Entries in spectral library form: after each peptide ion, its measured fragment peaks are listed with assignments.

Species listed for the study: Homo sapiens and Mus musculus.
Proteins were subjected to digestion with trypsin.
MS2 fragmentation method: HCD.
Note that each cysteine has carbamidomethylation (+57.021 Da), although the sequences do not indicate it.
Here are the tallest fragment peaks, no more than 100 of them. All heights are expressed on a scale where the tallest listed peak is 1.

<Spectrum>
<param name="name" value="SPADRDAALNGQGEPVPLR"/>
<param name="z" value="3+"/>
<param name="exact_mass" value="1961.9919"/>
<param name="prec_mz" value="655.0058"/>
<ions>
  <peak mz="110.071" intensity="0.10"/>
  <peak mz="116.071" intensity="0.11"/>
  <peak mz="120.081" intensity="0.05"/>
  <peak mz="129.102" intensity="0.83"/>
  <peak mz="129.114" intensity="0.05" ann="immonium R"/>
  <peak mz="136.076" intensity="0.60"/>
  <peak mz="147.113" intensity="0.05"/>
  <peak mz="157.096" intensity="0.04" ann="a(2)+"/>
  <peak mz="169.134" intensity="0.03"/>
  <peak mz="171.113" intensity="0.03"/>
  <peak mz="172.072" intensity="0.02"/>
  <peak mz="173.128" intensity="1.00"/>
  <peak mz="175.119" intensity="0.08" ann="y(1)+"/>
  <peak mz="185.091" intensity="0.04" ann="b(2)+"/>
  <peak mz="186.088" intensity="0.05"/>
  <peak mz="196.090" intensity="0.03"/>
  <peak mz="201.123" intensity="0.28"/>
  <peak mz="230.151" intensity="0.04"/>
  <peak mz="235.144" intensity="0.26"/>
  <peak mz="240.133" intensity="0.16"/>
  <peak mz="244.167" intensity="0.06"/>
  <peak mz="248.160" intensity="0.14"/>
  <peak mz="258.145" intensity="0.03"/>
  <peak mz="263.139" intensity="0.10"/>
  <peak mz="267.114" intensity="0.04"/>
  <peak mz="291.194" intensity="0.04" ann="y(5)++"/>
  <peak mz="291.691" intensity="0.02"/>
  <peak mz="295.110" intensity="0.12"/>
  <peak mz="309.221" intensity="0.02"/>
  <peak mz="319.165" intensity="0.04"/>
  <peak mz="334.181" intensity="0.03"/>
  <peak mz="355.160" intensity="0.02"/>
  <peak mz="361.245" intensity="0.09"/>
  <peak mz="364.191" intensity="0.12"/>
  <peak mz="385.256" intensity="0.15" ann="y(3)+"/>
  <peak mz="392.683" intensity="0.02" ann="b(8)++"/>
  <peak mz="408.194" intensity="0.05"/>
  <peak mz="411.704" intensity="0.02"/>
  <peak mz="435.227" intensity="0.03"/>
  <peak mz="459.251" intensity="0.03"/>
  <peak mz="463.244" intensity="0.02"/>
  <peak mz="502.729" intensity="0.04"/>
  <peak mz="506.241" intensity="0.03" ann="b(10)++"/>
  <peak mz="509.240" intensity="0.05" ann="b(5)-H2O+"/>
  <peak mz="534.757" intensity="0.06" ann="b(11)++"/>
  <peak mz="542.212" intensity="0.03"/>
  <peak mz="555.249" intensity="0.03" ann="int(PADRD)"/>
  <peak mz="581.268" intensity="0.03"/>
  <peak mz="581.377" intensity="0.44" ann="y(5)+"/>
  <peak mz="583.245" intensity="0.03"/>
  <peak mz="590.283" intensity="0.03" ann="b(12)-NH3++"/>
  <peak mz="600.278" intensity="0.03"/>
  <peak mz="637.339" intensity="0.03"/>
  <peak mz="640.649" intensity="0.03"/>
  <peak mz="648.299" intensity="0.03"/>
  <peak mz="648.992" intensity="0.03" ann="prec-H2O+++"/>
  <peak mz="649.310" intensity="0.03"/>
  <peak mz="670.310" intensity="0.08"/>
  <peak mz="699.270" intensity="0.03"/>
  <peak mz="713.333" intensity="0.03" ann="b(7)+"/>
  <peak mz="715.809" intensity="0.03"/>
  <peak mz="717.277" intensity="0.10"/>
  <peak mz="719.351" intensity="0.05"/>
  <peak mz="751.328" intensity="0.14"/>
  <peak mz="756.398" intensity="0.03"/>
  <peak mz="763.348" intensity="0.04"/>
  <peak mz="764.371" intensity="0.03"/>
  <peak mz="765.413" intensity="0.03"/>
  <peak mz="767.445" intensity="0.27" ann="y(7)+"/>
  <peak mz="784.356" intensity="0.23" ann="b(8)+"/>
  <peak mz="800.865" intensity="0.08"/>
  <peak mz="814.348" intensity="0.03"/>
  <peak mz="816.348" intensity="0.06"/>
  <peak mz="820.393" intensity="0.06"/>
  <peak mz="850.369" intensity="0.04"/>
  <peak mz="850.897" intensity="0.03"/>
  <peak mz="882.383" intensity="0.12"/>
  <peak mz="897.437" intensity="0.15" ann="b(9)+"/>
  <peak mz="898.452" intensity="0.06"/>
  <peak mz="914.455" intensity="0.05"/>
  <peak mz="952.523" intensity="0.07" ann="y(9)+"/>
  <peak mz="979.423" intensity="0.10"/>
  <peak mz="1001.458" intensity="0.07"/>
  <peak mz="1003.522" intensity="0.03"/>
  <peak mz="1011.489" intensity="0.09" ann="b(10)+"/>
  <peak mz="1023.448" intensity="0.04"/>
  <peak mz="1066.548" intensity="0.04" ann="y(10)+"/>
  <peak mz="1068.516" intensity="0.07" ann="b(11)+"/>
  <peak mz="1129.459" intensity="0.07"/>
  <peak mz="1138.496" intensity="0.04"/>
  <peak mz="1147.519" intensity="0.03"/>
  <peak mz="1228.521" intensity="0.05"/>
  <peak mz="1258.483" intensity="0.10"/>
  <peak mz="1259.515" intensity="0.04"/>
  <peak mz="1276.561" intensity="0.05"/>
  <peak mz="1357.558" intensity="0.09"/>
  <peak mz="1391.581" intensity="0.05"/>
  <peak mz="1520.633" intensity="0.13"/>
  <peak mz="1669.024" intensity="0.03"/>
</ions>
</Spectrum>
Certainty: confident, 99%